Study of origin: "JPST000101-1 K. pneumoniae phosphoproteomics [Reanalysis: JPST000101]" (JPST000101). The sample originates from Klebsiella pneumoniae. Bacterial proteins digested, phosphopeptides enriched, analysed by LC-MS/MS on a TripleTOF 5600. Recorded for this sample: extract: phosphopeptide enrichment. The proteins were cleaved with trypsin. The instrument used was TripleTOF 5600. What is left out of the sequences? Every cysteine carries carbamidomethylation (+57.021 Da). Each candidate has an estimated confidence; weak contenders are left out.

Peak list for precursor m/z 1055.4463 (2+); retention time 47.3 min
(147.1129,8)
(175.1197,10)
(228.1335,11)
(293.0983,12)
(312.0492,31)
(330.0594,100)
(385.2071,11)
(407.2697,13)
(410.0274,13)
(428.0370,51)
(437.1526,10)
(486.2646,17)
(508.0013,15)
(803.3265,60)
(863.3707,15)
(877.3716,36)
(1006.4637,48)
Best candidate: unassigned